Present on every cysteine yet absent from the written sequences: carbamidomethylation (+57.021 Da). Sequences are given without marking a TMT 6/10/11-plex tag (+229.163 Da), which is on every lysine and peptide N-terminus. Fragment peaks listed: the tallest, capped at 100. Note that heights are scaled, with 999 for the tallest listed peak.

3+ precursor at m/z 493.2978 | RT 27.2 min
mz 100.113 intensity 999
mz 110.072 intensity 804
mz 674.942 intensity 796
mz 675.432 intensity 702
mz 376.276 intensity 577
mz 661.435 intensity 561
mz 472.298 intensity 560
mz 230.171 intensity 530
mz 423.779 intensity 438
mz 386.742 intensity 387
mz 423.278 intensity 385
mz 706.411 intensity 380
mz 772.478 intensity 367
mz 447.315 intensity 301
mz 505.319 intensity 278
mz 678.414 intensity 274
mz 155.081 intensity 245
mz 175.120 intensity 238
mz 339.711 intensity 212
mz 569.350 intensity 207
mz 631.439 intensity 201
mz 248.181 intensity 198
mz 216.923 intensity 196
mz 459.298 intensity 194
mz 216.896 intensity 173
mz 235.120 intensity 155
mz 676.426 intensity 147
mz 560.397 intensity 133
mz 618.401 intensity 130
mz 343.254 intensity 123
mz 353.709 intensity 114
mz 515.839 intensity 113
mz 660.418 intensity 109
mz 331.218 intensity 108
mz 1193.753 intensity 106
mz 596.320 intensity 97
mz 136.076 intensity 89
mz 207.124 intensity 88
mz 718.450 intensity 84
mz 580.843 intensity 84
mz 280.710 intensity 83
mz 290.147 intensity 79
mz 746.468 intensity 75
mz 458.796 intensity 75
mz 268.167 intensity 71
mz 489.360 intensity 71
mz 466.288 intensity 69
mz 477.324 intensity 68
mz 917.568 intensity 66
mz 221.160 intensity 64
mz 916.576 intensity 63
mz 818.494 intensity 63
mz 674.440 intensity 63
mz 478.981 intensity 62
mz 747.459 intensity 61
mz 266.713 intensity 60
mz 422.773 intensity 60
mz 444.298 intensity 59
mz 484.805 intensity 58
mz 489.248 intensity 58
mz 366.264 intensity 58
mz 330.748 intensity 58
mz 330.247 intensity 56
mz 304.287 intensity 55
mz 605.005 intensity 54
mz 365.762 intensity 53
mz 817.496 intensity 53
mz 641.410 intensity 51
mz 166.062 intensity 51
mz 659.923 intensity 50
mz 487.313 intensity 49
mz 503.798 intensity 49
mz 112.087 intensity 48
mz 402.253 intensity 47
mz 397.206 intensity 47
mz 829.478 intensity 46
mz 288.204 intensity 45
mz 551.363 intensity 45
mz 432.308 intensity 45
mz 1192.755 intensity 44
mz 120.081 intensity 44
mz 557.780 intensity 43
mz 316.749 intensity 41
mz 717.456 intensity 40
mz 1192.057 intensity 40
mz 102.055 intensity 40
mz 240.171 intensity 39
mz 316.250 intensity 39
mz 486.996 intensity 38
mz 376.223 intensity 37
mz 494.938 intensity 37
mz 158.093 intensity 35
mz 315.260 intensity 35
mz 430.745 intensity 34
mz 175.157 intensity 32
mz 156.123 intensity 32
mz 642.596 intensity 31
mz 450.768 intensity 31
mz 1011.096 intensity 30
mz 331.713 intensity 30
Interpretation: LQ[+0.9840]PHPGLEK
Est. probability: 99%
Other candidates: -
Formula: C62[13C]8H114N14[15N]2O18; Theoretical neutral mass: 1476.8706 Da; Bonds covered: 7 of 8; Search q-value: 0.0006; Protein: Malectin (Mlec, Q5FVQ4); Protein positions: 220-228; Protein's organism: Rattus norvegicus; Precursor neutral mass: 1476.872 Da; Residues whose order the peaks leave open: P5-G6
Ions assigned:
376.276 → y1
505.319 → y2
618.401 → y3
772.478 → y5
386.742 → y5 2+
503.798 → y7 2+
343.254 → b1
472.298 → b2
569.350 → b3
706.411 → b4
353.709 → b4 2+
430.745 → b6 2+
487.313 → y2-H2O
315.260 → a1
444.298 → a2
678.414 → a4
268.167 → internal PGL
397.206 → internal PGLE
102.055 → imm. E
110.072 → imm. H
230.171 → intact tag

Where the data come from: This one is from Rattus norvegicus. Sample conditions: material: adenohypophysis; multiplexed conditions: negative control and GnRH (gonadorelin) treated. Protease for the digest: trypsin. Spectra were acquired by HCD fragmentation; the instrument was Q Exactive HF.